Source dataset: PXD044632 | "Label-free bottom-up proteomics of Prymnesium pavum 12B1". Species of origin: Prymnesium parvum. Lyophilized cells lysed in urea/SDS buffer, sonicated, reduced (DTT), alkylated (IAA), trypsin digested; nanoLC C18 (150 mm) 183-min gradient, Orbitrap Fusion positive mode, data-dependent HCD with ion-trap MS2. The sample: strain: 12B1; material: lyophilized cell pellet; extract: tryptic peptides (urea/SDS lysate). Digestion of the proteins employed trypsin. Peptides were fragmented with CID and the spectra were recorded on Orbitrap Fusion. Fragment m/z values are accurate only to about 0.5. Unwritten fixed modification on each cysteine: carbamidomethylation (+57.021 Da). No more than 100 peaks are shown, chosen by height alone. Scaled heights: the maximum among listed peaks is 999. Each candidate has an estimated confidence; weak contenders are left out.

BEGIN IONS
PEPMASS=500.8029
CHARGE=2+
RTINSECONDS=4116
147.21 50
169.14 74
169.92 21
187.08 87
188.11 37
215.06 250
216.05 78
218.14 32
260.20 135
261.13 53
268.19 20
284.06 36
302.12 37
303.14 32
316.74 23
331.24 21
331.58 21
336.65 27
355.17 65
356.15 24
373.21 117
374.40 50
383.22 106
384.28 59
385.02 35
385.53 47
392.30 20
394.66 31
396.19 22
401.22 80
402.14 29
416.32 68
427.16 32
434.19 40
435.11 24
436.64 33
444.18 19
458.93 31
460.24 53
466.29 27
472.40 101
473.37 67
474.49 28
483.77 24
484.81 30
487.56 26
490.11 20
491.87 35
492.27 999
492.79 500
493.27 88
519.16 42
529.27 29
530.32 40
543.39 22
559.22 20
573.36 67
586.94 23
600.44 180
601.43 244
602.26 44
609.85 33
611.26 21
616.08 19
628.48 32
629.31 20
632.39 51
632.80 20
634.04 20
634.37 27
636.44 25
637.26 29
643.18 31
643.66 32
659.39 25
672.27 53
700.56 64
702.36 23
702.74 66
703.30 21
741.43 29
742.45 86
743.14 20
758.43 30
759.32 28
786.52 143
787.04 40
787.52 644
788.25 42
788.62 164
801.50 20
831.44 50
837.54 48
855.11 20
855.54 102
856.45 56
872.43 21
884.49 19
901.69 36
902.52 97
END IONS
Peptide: VDSVQVLLK, probability 99%
PTMs: none
Theoretical neutral mass: 999.5964 Da
Precursor mass error: -5.2 ppm
Explained intensity: 43%
Bonds covered: 7 of 8
Order taken from the database: V1-D2
Fragment ions: precursor-H2O^2+ = 492.27 | precursor-NH3^2+ = 492.79 | b(2) = 215.06 | y(5) = 600.44 | y(7) = 786.52 | y(2) = 260.20 | y(3) = 373.21 | b(4)-H2O = 383.22 | y(4) = 472.40 | a(2) = 187.08 | b(4) = 401.22 | y(1) = 147.21 | b(8)-NH3 = 837.54 | b(3) = 302.12 | b(3)-H2O = 284.06 | b(4) isotope = 402.14 | b(5) = 529.27 | b(7) = 741.43 | y(8)-NH3 = 884.49